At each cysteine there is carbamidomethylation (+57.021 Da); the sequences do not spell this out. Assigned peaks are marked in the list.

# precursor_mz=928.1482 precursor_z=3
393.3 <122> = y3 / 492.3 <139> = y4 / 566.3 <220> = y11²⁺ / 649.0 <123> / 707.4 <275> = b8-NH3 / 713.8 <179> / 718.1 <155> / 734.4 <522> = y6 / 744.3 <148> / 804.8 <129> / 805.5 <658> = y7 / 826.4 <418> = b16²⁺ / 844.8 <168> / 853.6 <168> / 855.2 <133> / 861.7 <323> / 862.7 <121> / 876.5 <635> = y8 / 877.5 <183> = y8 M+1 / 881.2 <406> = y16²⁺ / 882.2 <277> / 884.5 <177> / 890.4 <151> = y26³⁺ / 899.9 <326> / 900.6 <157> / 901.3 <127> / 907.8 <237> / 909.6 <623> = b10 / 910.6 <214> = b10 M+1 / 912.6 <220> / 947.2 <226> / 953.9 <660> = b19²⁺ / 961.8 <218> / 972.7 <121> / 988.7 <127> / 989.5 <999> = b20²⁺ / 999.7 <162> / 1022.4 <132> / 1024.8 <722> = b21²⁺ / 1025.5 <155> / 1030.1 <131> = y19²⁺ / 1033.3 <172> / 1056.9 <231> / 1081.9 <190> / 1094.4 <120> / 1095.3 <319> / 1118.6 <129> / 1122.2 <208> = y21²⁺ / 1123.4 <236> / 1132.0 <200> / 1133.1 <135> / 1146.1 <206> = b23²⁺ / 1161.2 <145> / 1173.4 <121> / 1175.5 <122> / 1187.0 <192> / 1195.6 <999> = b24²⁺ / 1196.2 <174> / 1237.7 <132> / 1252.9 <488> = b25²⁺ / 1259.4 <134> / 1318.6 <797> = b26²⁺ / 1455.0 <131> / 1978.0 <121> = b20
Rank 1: NAGLLAIANALEENKEALAAANQVDMK
Match probability: 0.99
Calculated monoisotopic mass: 2781.4331 Da
Matched intensity: 58%
From protein: Gamma-glutamyl phosphate reductase (proA, A0ABY6HGQ0)
Taxon: Acetobacterium wieringae
Neutral mass: 2781.423 Da
Order not shown by the fragments: A2-A6, I7-A8, N9-A10, E12-E16, A17-A19, N22-Q23

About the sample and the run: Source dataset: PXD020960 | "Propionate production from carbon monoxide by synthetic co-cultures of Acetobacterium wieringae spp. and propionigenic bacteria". Organisms in this study: Acetobacterium wieringae and Anaerotignum neopropionicum DSM 3847. The sample: strain: Acetobacterium wieringae strain JM + Anaerotignum neopropionicum DSM 3847; material: cell pellet; treatment: carbon monoxide with 20 mM acetate; medium: basal medium with 1 mM formate, 0.1 g/L yeast extract, 20 mM acetate, CO/N2/CO2 (50:30:20) headspace; time: day 4; extract: SDS lysate, in-gel trypsin digest; fraction: gel slice 2. Proteins were subjected to digestion with trypsin. Mass spectrometer: LTQ Orbitrap. Fragmentation method: CID. MS2 resolution: low (0.5 m/z tolerance).